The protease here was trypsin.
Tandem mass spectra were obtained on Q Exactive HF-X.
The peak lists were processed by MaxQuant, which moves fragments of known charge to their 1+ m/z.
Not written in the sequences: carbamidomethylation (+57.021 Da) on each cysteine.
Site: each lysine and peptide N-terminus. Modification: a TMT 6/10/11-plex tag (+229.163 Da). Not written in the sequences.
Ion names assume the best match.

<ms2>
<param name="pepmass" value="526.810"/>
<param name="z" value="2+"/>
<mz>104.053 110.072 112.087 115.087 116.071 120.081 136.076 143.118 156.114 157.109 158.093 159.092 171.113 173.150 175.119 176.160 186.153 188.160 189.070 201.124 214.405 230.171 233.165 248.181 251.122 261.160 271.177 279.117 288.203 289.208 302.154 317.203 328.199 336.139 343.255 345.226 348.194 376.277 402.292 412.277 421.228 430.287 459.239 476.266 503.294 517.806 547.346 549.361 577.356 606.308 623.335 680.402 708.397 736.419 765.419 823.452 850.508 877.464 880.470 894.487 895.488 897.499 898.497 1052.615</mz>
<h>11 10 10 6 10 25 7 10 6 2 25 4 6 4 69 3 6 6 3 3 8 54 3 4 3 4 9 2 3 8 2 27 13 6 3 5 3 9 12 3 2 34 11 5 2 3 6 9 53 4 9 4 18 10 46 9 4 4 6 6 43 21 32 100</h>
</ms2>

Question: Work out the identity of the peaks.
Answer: 175.119 = y1 +R, 288.203 = y2 +L, 345.226 = y3 +G, 476.266 = y4 +M, 623.335 = y5 +F, 736.419 = y6 +I, 317.203 = b1 +S, 430.287 = b2 +I, 577.356 = b3 +F, 708.397 = b4 +M, 765.419 = b5 +G, 157.109 = y1-H2O, 158.093 = y1-NH3, 271.177 = y2-NH3, 328.199 = y3-NH3, 459.239 = y4-NH3, 606.308 = y5-NH3, 412.277 = b2-H2O, 289.208 = a1, 402.292 = a2, 549.361 = a3, 680.402 = a4, 517.806 = parent-H2O^2, 1052.615 = parent, 143.118 = int GL-CO, 171.113 = int GL, 189.070 = int MG, 233.165 = int IF-CO, 251.122 = int FM-CO, 261.160 = int IF, 279.117 = int FM, 302.154 = int MGL, 336.139 = int FMG, 104.053 = imm. M, 112.087 = imm. R-NH3, 120.081 = imm. F, 230.171 = intact tag

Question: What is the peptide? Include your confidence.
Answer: SIFMGLR (0.99)

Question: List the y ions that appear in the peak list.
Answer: y1, y2, y3, y4, y5 and y6.

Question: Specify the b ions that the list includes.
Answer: b1, b2, b3, b4 and b5.